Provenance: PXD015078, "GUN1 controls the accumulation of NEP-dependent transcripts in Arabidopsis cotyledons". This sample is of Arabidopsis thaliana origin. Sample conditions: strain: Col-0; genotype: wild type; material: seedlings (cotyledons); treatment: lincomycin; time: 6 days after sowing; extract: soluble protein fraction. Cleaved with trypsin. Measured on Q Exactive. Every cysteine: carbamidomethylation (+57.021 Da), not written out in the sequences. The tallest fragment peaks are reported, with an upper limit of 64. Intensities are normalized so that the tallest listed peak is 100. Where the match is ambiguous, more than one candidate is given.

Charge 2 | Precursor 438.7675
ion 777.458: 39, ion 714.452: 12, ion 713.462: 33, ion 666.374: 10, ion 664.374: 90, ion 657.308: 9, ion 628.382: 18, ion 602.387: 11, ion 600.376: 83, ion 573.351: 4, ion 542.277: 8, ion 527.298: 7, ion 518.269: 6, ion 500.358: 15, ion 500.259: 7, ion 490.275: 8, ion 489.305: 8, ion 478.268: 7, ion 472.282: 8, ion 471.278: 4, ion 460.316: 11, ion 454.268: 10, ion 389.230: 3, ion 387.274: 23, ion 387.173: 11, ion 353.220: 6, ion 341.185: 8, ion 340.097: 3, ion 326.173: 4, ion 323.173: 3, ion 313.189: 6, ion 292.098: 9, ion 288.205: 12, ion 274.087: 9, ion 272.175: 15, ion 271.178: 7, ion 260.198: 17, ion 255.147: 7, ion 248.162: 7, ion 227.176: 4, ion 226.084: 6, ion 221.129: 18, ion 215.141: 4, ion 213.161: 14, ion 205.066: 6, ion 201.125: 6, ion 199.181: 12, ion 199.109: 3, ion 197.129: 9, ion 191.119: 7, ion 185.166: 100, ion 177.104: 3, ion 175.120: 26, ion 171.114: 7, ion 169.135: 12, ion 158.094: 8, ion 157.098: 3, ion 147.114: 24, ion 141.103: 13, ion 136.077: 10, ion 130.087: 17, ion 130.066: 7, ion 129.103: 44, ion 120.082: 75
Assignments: 185.166 a2 | 664.374 y6 | 600.376 y6-CH4SO | 129.103 y1-H2O | 777.458 y7 | 713.462 y7-CH4SO | 147.114 y1 | 130.087 y1-NH3 | 260.198 y2 | 213.161 b2 | 460.316 y4 | 292.098 internal GM[Oxidation]S | 274.087 internal GM[Oxidation]S-H2O | 353.220 b4-CH4SO | 389.230 y7 2+
Best candidate: VLGM[Oxidation]SLLK
Confidence: 0.99
Modified residues: oxidation on M4
Mass error: +6.2 ppm
Share of listed intensity explained: 50%
Backbone bonds with an ion: 5 of 7
Neutral mass: 875.520 Da